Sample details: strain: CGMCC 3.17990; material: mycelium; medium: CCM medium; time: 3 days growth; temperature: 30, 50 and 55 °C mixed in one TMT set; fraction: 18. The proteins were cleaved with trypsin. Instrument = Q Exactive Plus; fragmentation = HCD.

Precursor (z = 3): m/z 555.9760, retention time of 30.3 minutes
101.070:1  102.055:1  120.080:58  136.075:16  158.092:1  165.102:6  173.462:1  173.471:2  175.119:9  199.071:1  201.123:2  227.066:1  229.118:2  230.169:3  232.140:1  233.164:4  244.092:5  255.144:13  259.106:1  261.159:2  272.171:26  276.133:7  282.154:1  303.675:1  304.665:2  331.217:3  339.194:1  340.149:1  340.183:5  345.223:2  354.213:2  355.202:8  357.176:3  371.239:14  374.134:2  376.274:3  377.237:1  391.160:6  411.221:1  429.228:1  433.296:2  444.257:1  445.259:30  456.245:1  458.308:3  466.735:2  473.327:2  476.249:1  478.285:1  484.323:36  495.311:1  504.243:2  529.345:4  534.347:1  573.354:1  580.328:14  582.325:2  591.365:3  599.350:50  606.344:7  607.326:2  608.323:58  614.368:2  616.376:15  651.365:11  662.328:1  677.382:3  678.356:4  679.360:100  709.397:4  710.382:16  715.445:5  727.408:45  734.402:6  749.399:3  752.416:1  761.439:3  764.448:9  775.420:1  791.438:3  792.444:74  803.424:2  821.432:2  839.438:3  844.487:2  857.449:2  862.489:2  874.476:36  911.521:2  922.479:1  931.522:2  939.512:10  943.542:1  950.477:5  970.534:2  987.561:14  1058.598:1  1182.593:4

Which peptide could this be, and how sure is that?
(tmt)-TNYALFQDIVPR [0.99]

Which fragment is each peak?
101.070 imm Q, 120.080 imm F, 136.075 imm Y, 158.092 y1-NH3, 175.119 y1, 201.123 internal DI-CO, 229.118 internal DI, 230.169 cleaved tag, 233.164 internal LF-CO, 244.092 internal QD, 255.144 y2-NH3, 261.159 internal LF, 272.171 y2, 276.133 internal FQ, 331.217 b1, 354.213 y3-NH3, 355.202 y6-H2O^2, 357.176 internal QDI, 371.239 y3, 391.160 internal FQD, 429.228 y7-NH3^2, 445.259 b2, 456.245 internal QDIV, 484.323 y4, 504.243 internal LFQD, 580.328 a3, 582.325 y5-NH3, 599.350 y5, 608.323 b3, 651.365 a4, 662.328 b4-NH3, 679.360 b4, 709.397 y6-H2O, 710.382 y6-NH3, 727.408 y6, 764.448 a5, 775.420 b5-NH3, 792.444 b5, 857.449 y7-NH3, 874.476 y7, 911.521 a6, 922.479 b6-NH3, 939.512 b6, 970.534 y8-NH3, 987.561 y8, 1058.598 y9, 1182.593 b8